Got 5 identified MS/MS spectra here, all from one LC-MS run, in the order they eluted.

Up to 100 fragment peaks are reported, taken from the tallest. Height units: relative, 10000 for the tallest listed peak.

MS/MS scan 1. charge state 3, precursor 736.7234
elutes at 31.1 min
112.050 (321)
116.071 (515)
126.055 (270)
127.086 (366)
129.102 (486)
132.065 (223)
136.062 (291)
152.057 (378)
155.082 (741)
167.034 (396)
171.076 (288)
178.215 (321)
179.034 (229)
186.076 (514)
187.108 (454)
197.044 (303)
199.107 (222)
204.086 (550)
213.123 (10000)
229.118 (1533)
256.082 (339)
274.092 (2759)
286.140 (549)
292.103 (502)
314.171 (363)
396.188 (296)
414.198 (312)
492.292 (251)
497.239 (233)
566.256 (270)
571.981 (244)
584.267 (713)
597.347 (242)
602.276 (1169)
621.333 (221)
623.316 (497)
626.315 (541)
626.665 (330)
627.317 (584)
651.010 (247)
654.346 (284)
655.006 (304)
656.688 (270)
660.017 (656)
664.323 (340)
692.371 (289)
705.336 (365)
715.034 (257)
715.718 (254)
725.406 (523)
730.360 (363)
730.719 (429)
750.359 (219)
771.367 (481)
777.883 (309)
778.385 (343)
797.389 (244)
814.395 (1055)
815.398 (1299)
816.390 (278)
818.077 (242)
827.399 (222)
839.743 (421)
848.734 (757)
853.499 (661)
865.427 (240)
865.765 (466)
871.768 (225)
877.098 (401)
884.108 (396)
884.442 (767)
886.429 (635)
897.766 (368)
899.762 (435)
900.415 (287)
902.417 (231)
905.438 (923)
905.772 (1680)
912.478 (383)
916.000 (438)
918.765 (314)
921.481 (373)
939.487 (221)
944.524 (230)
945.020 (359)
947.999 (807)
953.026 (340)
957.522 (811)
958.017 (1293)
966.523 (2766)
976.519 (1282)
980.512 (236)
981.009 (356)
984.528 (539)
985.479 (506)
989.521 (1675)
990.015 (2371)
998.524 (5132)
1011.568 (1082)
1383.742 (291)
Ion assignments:
213.123  y2
998.524  b18^2
990.015  b18-NH3^2
989.521  b18-H2O^2
1011.568  b9
947.999  b17^2
853.499  b7
725.406  b6
116.071  y1
730.719  prec-H2O^3
912.478  b16^2
127.086  b2-NH3^2
314.171  y3
1383.742  b12
597.347  b5
939.487  b17-NH3^2
Peptide call: RLQQAQKGTPM(+15.99)KPNTQATPP, highly likely, 90%
Monoisotopic mass: 2207.1481 Da | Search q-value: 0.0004 | Residues whose order the peaks leave open: R1-A5, G8-T9, P10-K12, P13-Q16

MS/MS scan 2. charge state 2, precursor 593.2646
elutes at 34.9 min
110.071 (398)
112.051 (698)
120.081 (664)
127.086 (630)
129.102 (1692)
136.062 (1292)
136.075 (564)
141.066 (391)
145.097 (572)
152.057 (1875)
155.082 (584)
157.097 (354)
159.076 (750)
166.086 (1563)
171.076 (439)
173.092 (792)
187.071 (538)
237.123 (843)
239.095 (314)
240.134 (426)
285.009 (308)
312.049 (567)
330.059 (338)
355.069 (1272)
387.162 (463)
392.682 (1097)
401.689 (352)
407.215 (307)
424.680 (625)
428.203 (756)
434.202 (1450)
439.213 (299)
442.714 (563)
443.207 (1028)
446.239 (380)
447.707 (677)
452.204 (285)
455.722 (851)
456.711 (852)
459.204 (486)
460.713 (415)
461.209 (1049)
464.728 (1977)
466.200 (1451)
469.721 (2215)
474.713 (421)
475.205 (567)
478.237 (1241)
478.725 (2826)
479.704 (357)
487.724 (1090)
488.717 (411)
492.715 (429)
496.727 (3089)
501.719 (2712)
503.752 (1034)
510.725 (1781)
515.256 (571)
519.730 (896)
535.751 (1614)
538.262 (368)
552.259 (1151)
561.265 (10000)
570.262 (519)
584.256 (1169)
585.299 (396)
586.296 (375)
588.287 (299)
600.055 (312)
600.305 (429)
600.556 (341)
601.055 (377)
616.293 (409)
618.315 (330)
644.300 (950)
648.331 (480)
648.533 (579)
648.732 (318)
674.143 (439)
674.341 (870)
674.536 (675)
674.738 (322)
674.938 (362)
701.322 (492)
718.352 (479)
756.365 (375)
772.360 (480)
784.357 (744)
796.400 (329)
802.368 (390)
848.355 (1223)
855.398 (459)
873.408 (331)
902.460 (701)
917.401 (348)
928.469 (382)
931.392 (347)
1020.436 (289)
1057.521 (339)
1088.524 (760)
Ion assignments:
561.265  prec-CH4SO^2
501.719  b9-H2O^2
469.721  y8-NH3^2
510.725  b9^2
535.751  y9^2
166.086  y1
466.200  b8-H2O^2
478.237  y8^2
848.355  b7
584.256  prec-H2O^2
503.752  y9-CH4SO^2
644.300  b5
237.123  y2
784.357  b7-CH4SO
120.081  imm(F)
424.680  b7^2
515.256  b4
475.205  b8^2
701.322  b6
387.162  b3
446.239  y8-CH4SO^2
931.392  b8-H2O
1020.436  b9
Peptide call: DDRKEGM(+15.99)TAF, almost certain, 99%
Monoisotopic mass: 1184.5132 Da | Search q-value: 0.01 | Residues whose order the peaks leave open: none

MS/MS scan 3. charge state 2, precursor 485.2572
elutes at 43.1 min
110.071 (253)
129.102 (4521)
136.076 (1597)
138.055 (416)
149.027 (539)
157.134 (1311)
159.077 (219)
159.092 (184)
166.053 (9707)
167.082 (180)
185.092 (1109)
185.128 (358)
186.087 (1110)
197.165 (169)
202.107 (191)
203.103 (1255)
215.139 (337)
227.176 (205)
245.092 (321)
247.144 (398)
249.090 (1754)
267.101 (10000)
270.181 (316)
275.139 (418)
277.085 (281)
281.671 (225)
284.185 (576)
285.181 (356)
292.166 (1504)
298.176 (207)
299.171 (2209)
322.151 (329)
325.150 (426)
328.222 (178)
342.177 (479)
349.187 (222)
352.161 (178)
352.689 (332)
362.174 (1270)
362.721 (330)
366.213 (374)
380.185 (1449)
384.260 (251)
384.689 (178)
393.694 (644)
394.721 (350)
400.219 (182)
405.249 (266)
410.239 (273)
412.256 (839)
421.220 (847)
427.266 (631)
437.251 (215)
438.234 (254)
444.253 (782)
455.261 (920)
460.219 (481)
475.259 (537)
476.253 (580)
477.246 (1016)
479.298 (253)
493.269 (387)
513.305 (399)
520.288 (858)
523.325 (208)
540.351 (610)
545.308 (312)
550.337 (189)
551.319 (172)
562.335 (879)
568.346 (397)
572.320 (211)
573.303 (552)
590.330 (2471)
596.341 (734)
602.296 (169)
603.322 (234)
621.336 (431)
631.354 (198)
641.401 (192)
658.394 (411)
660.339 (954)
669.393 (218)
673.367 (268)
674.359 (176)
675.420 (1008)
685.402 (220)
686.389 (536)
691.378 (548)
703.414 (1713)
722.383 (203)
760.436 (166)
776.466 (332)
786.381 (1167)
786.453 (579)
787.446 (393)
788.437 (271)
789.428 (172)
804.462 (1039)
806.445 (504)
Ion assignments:
267.101  y2
166.053  y1
590.330  b5
299.171  internal GQI
249.090  y2-H2O
703.414  b6
136.076  imm(Y)
292.166  b2
380.185  y3
362.174  y3-H2O
203.103  y2-CH4SO
186.087  internal GQ
804.462  b7
477.246  b4
675.420  a6
660.339  y6-H2O
562.335  a5
412.256  internal GQIL
427.266  internal KGQI
476.253  prec-H2O^2
786.453  b7-H2O
573.303  b5-NH3
475.259  y4-H2O
686.389  b6-NH3
806.445  y7
460.219  b4-NH3
275.139  b2-NH3
493.269  y4
394.721  y7-H2O^2
215.139  internal LT
776.466  a7
788.437  y7-H2O
603.322  y5-H2O
349.187  b3
685.402  b6-H2O
572.320  b5-H2O
227.176  internal IL
328.222  internal ILT
Peptide call: YKGQILTM(+15.99), almost certain, 99%
Monoisotopic mass: 968.5001 Da | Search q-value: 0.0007 | Residues whose order the peaks leave open: none

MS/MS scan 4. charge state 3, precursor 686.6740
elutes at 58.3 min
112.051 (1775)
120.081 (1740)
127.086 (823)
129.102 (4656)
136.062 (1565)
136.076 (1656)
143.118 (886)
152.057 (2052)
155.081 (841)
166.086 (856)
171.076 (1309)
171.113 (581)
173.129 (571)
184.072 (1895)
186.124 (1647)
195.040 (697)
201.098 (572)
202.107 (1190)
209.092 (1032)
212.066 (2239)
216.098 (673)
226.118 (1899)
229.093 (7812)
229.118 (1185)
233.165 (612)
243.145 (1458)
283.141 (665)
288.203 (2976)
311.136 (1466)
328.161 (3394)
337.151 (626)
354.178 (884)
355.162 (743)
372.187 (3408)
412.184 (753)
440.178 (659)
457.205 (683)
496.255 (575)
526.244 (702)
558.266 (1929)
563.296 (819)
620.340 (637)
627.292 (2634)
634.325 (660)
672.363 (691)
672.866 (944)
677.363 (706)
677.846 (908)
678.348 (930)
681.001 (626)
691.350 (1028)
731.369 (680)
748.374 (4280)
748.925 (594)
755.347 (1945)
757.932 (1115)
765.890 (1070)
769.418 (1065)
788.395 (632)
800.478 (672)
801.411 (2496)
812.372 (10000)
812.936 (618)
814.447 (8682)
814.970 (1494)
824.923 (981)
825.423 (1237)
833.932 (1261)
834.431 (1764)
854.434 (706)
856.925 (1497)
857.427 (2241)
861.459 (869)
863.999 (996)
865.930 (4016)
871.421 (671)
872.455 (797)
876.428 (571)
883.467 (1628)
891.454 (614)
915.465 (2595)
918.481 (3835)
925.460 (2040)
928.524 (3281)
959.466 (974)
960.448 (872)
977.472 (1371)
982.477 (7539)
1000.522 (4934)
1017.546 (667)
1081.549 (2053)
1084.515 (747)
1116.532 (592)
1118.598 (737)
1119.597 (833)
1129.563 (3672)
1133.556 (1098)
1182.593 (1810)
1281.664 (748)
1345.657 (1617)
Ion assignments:
812.372  y7
229.093  b2
982.477  y9
748.374  y7-CH4SO
865.930  y16^2
918.481  y9-CH4SO
328.161  b3
627.292  y5
915.465  y17^2
801.411  y15^2
857.427  y16-H2O^2 iso1
212.066  b2-NH3
1081.549  y10
925.460  y8
755.347  y6
1182.593  y11
834.431  y16-CH4SO^2 iso1
120.081  imm(F)
136.076  imm(Y)
186.124  internal GK
883.467  y17-CH4SO^2
1345.657  y12
856.925  y16-H2O^2
311.136  b3-NH3
977.472  b9
833.932  y16-CH4SO^2
229.118  internal VE
1133.556  b11
765.890  y14^2
691.350  y6-CH4SO
959.466  b9-H2O
143.118  internal GL-CO
960.448  b9-NH3
861.459  y8-CH4SO
166.086  y1
1119.597  y11-CH4SO iso1
563.296  y5-CH4SO
1281.664  y12-CH4SO
1118.598  y11-CH4SO
526.244  y4
457.205  b4
1017.546  y10-CH4SO
440.178  b4-NH3
681.001  prec-NH3^3
1116.532  b11-NH3
171.113  internal GL
201.098  a2
876.428  b8
Peptide call: NNVEAGKYTVGLGQTRM(+15.99)GF, almost certain, 99%
Monoisotopic mass: 2057.0000 Da | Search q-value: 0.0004 | Residues whose order the peaks leave open: G6-K7, R16-G18

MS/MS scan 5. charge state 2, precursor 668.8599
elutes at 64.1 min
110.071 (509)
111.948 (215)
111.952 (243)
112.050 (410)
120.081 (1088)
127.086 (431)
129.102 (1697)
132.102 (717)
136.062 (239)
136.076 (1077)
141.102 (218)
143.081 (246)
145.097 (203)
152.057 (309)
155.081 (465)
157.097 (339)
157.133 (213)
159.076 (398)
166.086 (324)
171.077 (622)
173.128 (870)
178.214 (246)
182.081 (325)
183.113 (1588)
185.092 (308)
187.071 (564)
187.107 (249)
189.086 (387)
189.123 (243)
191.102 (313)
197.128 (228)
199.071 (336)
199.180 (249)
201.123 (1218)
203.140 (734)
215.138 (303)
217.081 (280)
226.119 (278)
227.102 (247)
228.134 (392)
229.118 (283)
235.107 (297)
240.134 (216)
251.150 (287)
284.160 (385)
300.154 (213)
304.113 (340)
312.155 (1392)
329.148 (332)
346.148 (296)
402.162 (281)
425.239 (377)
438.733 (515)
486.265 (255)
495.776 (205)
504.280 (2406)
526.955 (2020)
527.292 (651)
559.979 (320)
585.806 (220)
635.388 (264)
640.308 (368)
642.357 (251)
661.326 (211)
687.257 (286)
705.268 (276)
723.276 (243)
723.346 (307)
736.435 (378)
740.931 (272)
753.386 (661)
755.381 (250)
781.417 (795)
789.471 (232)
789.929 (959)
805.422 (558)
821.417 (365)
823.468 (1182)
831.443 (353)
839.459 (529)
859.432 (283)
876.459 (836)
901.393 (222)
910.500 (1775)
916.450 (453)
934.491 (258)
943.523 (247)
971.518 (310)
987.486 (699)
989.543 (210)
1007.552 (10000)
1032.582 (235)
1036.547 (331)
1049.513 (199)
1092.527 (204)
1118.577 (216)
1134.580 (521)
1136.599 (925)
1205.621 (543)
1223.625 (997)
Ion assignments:
1007.552  y9
504.280  y9^2
910.500  y8
183.113  b2-H2O
312.155  b3-H2O
201.123  b2
823.468  y7
136.076  imm(Y)
1223.625  y11
1136.599  y10
173.128  a2
203.140  y2
132.102  y1
171.077  internal ST-H2O
1205.621  b11
1134.580  b10
189.086  internal ST
736.435  y6
157.097  internal PS-CO
199.071  internal SE-H2O
971.518  b9
185.092  internal PS
235.107  internal YA
217.081  internal SE
635.388  y5
486.265  b9^2
642.357  internal PSSTRI
943.523  a9
227.102  internal EP
1118.577  y10-H2O
989.543  y9-H2O
Peptide call: LSEPSSTRIYAI, almost certain, 99%
Monoisotopic mass: 1335.7034 Da | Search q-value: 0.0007 | Residues whose order the peaks leave open: R8-I9

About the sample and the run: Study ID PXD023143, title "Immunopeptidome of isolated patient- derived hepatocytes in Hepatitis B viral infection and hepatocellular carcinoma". In terms of species, the sample is from Homo sapiens. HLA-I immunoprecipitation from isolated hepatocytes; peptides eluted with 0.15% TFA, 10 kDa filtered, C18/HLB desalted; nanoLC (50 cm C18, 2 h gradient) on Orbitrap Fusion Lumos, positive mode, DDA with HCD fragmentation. Conditions of this sample: extract: HLA-I bound peptides (immunoprecipitation). Enzyme field: none; sample not digested. MS2 spectra: HCD, acquired on Orbitrap Fusion Lumos.